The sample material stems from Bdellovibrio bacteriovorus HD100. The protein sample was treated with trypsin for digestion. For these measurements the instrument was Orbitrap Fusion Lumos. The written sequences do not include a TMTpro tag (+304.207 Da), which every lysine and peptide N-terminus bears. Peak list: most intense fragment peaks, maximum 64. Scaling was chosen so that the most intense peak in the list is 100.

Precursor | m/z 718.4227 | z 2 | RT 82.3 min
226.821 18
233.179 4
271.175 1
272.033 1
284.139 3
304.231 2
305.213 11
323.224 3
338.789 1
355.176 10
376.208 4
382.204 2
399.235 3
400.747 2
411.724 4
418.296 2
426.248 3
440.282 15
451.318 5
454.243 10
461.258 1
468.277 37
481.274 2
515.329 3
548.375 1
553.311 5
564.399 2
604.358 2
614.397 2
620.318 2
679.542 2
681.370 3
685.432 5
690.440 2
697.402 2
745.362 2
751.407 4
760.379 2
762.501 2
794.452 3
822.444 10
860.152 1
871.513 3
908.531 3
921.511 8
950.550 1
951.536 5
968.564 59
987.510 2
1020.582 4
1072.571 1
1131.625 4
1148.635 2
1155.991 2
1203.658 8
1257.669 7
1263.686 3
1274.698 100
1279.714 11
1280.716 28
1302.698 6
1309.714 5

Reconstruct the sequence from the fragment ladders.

Precursor (2+) at m/z 718.4227: neutral mass 1434.831 Da.

y ladder, read from the C-terminal end, beginning with water plus a proton (19.018):
y 515.329: +496.311 = residues left unassigned
y 614.397: +99.068 = V
y 685.432: +71.035 = A
y 871.513: +186.081 = W
y 968.564: +97.051 = P
How far from the last y ion to MH+? 467.27 = Y with the terminal +304.21

b ladder, read from the N-terminal end, beginning with a proton (1.007):
b1 468.277: +467.270 = Y with the terminal +304.21
b3 751.407: +283.130 = maybe P + W; order not shown
b4 822.444: +71.037 = A
b5 921.511: +99.067 = V
b6 1020.582: +99.071 = V
b7 1148.635: +128.053 = Q
(MH+ - H2O) less the final b ion: 269.19 = maybe L/I + R; order not shown

What the steps support is YPWAVVQ(269.19 Da); they leave the rest open.

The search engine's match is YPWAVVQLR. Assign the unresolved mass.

269.19 Da is LR, whose residues add up to 269.185.
Total: 1434.831 Da calculated, 1434.831 Da from the precursor.

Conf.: near certain, 99%
Labelled peaks: 271.18 (y(2)-NH3), 305.21 (tag ion), 355.18 (int PWA), 399.24 (y(3)-NH3), 440.28 (a(1)), 454.24 (int PWAV), 468.28 (b(1)), 515.33 (y(4)), 553.31 (int PWAVV), 614.40 (y(5)), 681.37 (int PWAVVQ), 685.43 (y(6)), 751.41 (b(3)), 794.45 (a(4)), 822.44 (b(4)), 871.51 (y(7)), 921.51 (b(5)), 951.54 (y(8)-NH3), 968.56 (y(8)), 1020.58 (b(6)), 1131.63 (b(7)-NH3), 1148.64 (b(7))